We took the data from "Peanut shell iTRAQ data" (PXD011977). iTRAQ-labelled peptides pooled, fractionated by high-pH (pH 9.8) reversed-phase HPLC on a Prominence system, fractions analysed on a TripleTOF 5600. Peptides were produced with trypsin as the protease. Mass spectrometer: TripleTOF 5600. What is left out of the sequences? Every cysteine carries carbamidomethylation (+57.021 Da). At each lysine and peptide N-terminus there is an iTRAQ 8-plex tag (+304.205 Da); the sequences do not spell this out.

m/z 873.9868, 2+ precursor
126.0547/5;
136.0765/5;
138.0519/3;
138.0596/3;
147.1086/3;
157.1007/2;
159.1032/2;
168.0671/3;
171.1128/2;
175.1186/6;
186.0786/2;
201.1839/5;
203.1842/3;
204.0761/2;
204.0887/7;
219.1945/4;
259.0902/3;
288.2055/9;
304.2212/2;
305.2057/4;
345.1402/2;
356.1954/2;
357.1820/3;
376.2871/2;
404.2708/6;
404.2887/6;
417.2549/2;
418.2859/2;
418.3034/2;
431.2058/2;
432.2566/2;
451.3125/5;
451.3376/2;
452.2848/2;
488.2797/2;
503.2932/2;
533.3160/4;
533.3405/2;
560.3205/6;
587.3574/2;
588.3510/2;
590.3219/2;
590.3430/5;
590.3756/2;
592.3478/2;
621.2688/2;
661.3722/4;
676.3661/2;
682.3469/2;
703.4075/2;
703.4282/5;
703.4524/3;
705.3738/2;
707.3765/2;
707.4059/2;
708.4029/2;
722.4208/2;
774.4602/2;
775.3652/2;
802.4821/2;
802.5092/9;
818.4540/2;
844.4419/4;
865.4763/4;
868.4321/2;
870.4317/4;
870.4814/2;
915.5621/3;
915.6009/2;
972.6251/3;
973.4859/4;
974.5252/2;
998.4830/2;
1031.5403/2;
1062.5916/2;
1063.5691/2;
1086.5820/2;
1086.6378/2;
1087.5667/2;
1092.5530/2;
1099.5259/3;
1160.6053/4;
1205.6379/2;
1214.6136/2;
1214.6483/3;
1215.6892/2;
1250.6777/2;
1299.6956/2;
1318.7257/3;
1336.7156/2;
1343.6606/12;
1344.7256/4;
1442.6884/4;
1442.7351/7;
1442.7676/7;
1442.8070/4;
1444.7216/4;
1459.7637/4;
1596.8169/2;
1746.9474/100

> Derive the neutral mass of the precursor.
Taking the proton mass 1.00728 off the m/z and then multiplying by 2 gives 1745.959 Da.

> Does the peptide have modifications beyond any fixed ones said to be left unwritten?
The answer is no.

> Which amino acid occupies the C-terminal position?
R, that is, arginine.

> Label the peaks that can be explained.
175.1186 y1
288.2055 y2
488.2797 y4
587.3574 y5
844.4419 y7
973.4859 y8
1086.5820 y9
1214.6483 y10
1343.6606 y11
404.2887 b1
533.3160 b2
661.3722 b3
774.4602 b4
1160.6053 b7
1459.7637 b10
1442.7351 b10-NH3
376.2871 a1
865.4763 precursor-NH3 2+
1746.9474 precursor

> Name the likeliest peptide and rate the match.
#1 VEQLEQEVAELR | almost certain, 99%

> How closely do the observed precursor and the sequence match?
Theoretical m/z 873.9806; mass error +7.1 ppm.

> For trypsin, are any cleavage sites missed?
Zero missed sites.

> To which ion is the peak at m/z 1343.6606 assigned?
mz=1343.6606; ion=y11; description=the last 11 residues (EQLEQEVAELR), charge 1+

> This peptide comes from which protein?
TBC1 domain family member 9B (Ahy_B09g099491, A0A444XU18), residues 646 to 657; number of other genes with the same peptide: 2.